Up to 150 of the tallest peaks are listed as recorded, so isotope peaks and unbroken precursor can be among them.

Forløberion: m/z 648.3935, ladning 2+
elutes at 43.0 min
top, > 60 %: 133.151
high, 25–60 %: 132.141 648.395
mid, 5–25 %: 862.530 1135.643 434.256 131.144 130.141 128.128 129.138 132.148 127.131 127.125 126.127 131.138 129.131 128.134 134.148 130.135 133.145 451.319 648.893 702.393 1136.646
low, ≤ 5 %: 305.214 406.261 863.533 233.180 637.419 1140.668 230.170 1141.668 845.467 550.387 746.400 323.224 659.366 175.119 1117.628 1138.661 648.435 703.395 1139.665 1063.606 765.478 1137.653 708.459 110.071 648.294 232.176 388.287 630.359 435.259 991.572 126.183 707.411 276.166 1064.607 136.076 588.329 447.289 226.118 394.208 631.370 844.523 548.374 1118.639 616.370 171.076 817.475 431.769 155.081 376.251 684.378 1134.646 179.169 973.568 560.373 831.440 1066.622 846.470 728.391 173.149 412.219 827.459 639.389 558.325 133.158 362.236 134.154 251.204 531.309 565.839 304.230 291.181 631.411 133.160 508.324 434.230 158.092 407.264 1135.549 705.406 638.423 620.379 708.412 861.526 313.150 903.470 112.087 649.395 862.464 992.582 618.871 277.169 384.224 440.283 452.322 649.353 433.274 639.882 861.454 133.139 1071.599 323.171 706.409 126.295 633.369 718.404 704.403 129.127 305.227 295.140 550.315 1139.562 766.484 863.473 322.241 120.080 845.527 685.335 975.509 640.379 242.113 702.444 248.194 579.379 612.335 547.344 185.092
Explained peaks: tag reporter = 126.127; tag reporter = 127.125; tag reporter = 127.131; tag reporter = 128.128; tag reporter = 128.134; tag reporter = 129.127; tag reporter = 129.131; tag reporter = 129.138; tag reporter = 130.135; tag reporter = 130.141; tag reporter = 131.138; tag reporter = 131.144; tag reporter = 132.141; tag reporter = 132.148; tag reporter = 133.139; tag reporter = 133.145; tag reporter = 133.151; tag reporter = 133.158; tag reporter = 134.148; tag reporter = 134.154; internal PG = 155.081; internal PGA = 226.118; tag ion = 305.214; internal PGAS = 313.150; a1+ = 406.261; a1+ 13C = 407.264; internal PGASV = 412.219; y6++ = 431.769; b1+ = 434.256; b1+ 13C = 435.259; y1+ = 451.319; y1+ 13C = 452.322; b2+ = 531.309; y2+ = 550.387; b3+ = 588.329; a4+ = 631.370; y3+ = 637.419; y3+ 13C = 638.423; precursor-H2O++ = 639.389; precursor-NH3++ = 639.882; precursor-NH3++ 13C = 640.379; precursor++ = 648.395; precursor++ 13C = 648.893; precursor++ 13C2 = 649.395; b4+ = 659.366; y4+ = 708.459; a5+ = 718.404; b5-H2O+ = 728.391; b5+ = 746.400; y5+ = 765.478; y5+ 13C = 766.484; a6+ = 817.475; b6-H2O+ = 827.459; y6-H2O+ = 844.523; b6+ = 845.467; y6-H2O+ 13C = 845.527; b6+ 13C = 846.470; y6+ = 862.530; y6+ 13C = 863.533
Interpretation: [TMTpro]-Q[Deamidated]PGASVK[TMTpro]
Estimated confidence: confident
Alternative assignments: none found
Chemical formula: C45[13C]14H100N10[15N]4O17; Monoisotopic mass: 1294.7742 Da; Precursor mass error: -1.3 ppm; Intensity explained: 81%; Backbone bonds with an ion: 6 of 6; Source protein: Probable non-functional immunoglobulin heavy variable 7-81 (IGHV7-81, A0A0B4J1V7); Location: 32-38; Taxon: Homo sapiens

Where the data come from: The sample analysed here came from Homo sapiens. Proteins were digested with trypsin. MS2 spectra: HCD, acquired on Orbitrap Exploris 480.